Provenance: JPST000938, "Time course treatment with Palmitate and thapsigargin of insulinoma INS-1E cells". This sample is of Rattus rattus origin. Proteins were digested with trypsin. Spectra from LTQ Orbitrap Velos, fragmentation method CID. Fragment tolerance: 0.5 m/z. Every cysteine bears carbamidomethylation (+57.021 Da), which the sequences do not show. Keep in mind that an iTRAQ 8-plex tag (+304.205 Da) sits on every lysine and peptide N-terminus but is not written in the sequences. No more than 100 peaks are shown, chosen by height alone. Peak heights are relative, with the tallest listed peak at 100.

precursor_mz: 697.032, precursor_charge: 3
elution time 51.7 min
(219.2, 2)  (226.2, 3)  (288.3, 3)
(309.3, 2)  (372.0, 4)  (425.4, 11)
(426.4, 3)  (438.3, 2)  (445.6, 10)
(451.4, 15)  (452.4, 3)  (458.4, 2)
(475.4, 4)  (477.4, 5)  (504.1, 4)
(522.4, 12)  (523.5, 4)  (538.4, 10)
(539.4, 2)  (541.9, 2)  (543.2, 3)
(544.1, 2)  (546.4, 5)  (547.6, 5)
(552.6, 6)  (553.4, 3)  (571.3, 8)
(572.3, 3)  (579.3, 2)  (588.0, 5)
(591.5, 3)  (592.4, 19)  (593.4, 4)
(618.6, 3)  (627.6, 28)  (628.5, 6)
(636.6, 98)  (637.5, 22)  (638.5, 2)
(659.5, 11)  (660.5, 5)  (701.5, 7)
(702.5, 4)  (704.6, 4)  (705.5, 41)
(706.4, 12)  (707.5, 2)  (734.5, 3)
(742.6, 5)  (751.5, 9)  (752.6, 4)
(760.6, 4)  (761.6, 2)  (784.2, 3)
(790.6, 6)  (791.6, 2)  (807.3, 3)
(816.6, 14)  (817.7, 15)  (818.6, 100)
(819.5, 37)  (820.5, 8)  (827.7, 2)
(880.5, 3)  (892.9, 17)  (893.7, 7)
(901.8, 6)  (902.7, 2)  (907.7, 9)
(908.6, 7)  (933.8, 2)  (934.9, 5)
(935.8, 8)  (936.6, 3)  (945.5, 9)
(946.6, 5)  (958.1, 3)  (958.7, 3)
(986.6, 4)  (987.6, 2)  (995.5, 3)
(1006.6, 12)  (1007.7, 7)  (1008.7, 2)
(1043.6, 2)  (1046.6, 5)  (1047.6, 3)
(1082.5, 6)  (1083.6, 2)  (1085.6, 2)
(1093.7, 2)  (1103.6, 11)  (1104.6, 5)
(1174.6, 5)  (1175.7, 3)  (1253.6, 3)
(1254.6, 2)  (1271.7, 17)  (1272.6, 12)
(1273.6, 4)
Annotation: b5 = 818.6, y11^2+ = 636.6, b4 = 705.5, b5 isotope = 819.5, y11-18^2+ = 627.6, b3 = 592.4, y11 = 1271.7, y6 = 816.6, b8^2+ = 522.4, b4 isotope = 706.4, y11 isotope = 1272.6, y9 = 1103.6, y3 = 425.4, y4 = 538.4, y7 = 945.5, y5 = 701.5, b2 = 477.4, y10^2+ = 588.0, y10 = 1174.6, y9 isotope = 1104.6, y7 isotope = 946.6, y8 = 1046.6, b7 = 986.6, b3 isotope = 593.4, y8 isotope = 1047.6, y3 isotope = 426.4, y2 = 288.3, y10 isotope = 1175.7, b15^2+ = 958.1, b7 isotope = 987.6, y4 isotope = 539.4, b8 = 1043.6
Proposed sequence: GDDLLPAGTEDYIHIR [high, 99%]
Formula: C85[13C]7H145N24[15N]O30; Theoretical neutral mass: 2088.0794 Da; Explained intensity: 60%; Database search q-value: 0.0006; Neutral mass: 2088.074 Da; Order not fixed by the main ion series: G1-D2